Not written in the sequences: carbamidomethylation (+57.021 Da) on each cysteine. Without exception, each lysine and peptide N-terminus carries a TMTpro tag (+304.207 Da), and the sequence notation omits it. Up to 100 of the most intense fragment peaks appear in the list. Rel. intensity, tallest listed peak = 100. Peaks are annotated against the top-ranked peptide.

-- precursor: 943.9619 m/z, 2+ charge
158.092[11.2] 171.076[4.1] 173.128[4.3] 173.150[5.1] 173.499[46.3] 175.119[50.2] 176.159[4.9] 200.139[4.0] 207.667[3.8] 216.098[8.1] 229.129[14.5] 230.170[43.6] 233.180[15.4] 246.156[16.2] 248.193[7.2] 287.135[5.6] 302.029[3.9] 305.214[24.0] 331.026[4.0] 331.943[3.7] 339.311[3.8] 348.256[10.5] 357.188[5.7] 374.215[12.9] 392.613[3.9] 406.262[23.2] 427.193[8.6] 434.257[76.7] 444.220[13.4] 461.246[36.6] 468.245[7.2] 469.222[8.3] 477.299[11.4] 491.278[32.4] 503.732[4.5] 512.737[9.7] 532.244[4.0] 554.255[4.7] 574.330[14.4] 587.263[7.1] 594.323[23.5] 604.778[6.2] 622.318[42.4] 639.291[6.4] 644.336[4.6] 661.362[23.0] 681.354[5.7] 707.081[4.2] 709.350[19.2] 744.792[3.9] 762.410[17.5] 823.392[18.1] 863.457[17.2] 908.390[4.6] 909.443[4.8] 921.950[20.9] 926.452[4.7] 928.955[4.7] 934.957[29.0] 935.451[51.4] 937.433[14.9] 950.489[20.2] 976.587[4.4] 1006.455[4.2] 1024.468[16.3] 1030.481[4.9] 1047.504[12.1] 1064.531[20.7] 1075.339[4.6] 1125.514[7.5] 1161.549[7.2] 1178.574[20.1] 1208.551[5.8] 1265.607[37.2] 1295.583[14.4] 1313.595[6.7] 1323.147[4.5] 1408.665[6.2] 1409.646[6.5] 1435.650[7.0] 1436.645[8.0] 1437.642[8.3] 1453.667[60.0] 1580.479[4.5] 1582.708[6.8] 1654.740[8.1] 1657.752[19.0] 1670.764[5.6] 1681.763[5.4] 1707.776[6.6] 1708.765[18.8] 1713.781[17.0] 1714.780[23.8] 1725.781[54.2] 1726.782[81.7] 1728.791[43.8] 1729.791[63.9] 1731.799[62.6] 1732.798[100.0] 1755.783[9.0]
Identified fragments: 175.119 [y1] | 246.156 [y2] | 374.215 [y3] | 461.246 [y4] | 574.330 [y5] | 661.362 [y6] | 762.410 [y7] | 863.457 [y8] | 950.489 [y9] | 1064.531 [y10] | 1178.574 [y11] | 1265.607 [y12] | 1453.667 [y14] | 434.257 [b1] | 491.278 [b2] | 622.318 [b3] | 709.350 [b4] | 823.392 [b5] | 937.433 [b6] | 1024.468 [b7] | 1125.514 [b8] | 1313.595 [b10] | 158.092 [y1-NH3] | 229.129 [y2-NH3] | 357.188 [y3-NH3] | 444.220 [y4-NH3] | 644.336 [y6-NH3] | 1047.504 [y10-NH3] | 1161.549 [y11-NH3] | 1435.650 [y14-H2O] | 1436.645 [y14-NH3] | 1006.455 [b7-H2O] | 1208.551 [b9-H2O] | 1295.583 [b10-H2O] | 1408.665 [b11-H2O] | 1409.646 [b11-NH3] | 406.262 [a1] | 594.323 [a3] | 681.354 [a4] | 909.443 [a6] | 934.957 [parent-H2O++] | 935.451 [parent-NH3++] | 216.098 [internal SQ] | 287.135 [internal SQA] | 305.214 [cleaved tag] | 1437.642 [y14-NH3 isotope]
Hits: {"EGMSNNSTTSISQAR": 0.99}
Mods: only the fixed ones; Molecular formula: C68[13C]7H128N22[15N]2O30S; Mass error: -1.7 ppm; Backbone bonds with an ion: 14 of 14; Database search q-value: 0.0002; Species: Rattus norvegicus; Neutral mass: 1885.909 Da

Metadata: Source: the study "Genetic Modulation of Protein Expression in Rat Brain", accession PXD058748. Sample: Rattus norvegicus. Sample details: material: whole brain. For digestion, trypsin was used. Precursors were fragmented using HCD; instrument: Orbitrap Fusion.